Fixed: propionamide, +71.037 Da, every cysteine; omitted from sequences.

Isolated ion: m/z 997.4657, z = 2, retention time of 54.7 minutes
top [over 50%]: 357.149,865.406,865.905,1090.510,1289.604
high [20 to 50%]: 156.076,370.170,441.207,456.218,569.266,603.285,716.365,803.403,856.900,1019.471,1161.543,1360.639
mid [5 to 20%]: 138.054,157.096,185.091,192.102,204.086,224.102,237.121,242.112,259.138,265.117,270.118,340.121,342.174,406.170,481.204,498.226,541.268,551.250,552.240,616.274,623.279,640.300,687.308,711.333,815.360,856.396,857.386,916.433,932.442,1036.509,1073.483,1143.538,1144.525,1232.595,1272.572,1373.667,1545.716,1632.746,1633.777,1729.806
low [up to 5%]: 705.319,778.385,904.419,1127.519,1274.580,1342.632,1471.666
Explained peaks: 156.076 is y1+ | 270.118 is y2+ | 357.149 is y3+ | 456.218 is y4+ | 603.285 is y5+ | 716.365 is y6+ | 803.403 is y7+ | 932.442 is y8+ | 1019.471 is y9+ | 1090.510 is y10+ | 1161.543 is y11+ | 1232.595 is y12+ | 1289.604 is y13+ | 1360.639 is y14+ | 1545.716 is y16+ | 1632.746 is y17+ | 1729.806 is y18+ | 865.406 is y18++ | 265.117 is b2+ | 705.319 is b7+ | 904.419 is b10+ | 340.121 is y3-NH3+ | 1073.483 is y10-NH3+ | 1143.538 is y11-H2O+ | 1144.525 is y11-NH3+ | 1272.572 is y13-NH3+ | 1342.632 is y14-H2O+ | 1471.666 is y15-NH3+ | 856.396 is y18-H2O++ | 856.900 is y18-NH3++ | 616.274 is b6-H2O+ | 687.308 is b7-H2O+ | 815.360 is b9-H2O+ | 237.121 is a2+ | 157.096 is int. PS-CO | 185.091 is int. PS | 224.102 is int. PSG-H2O | 242.112 is int. PSG | 370.170 is int. PSGQ | 441.207 is int. PSGQA | 498.226 is int. PSGQAG | 865.905 is y18++ iso1
Top hit: YTPSGQAGAAASESLFVSNH (0.99)
Chemical formula: C86H128N24O31
Precursor error: -0.4 ppm
From protein: Fructose-bisphosphate aldolase A (ALDOA, P04075)
Taxon: Homo sapiens
Observed mass: 1992.917 Da
Specificity: one end was not made by the enzyme
Order not shown by the fragments: Y1-T2, G5-Q6

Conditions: This sample is of Homo sapiens origin. Recorded for this sample: material: brain tissue, Brodmann area 39; extract: sarkosyl-insoluble fraction; clinical group: Pick's disease. Proteins were proteolysed with trypsin. The spectra come from Q Exactive HF, and fragmentation was by HCD.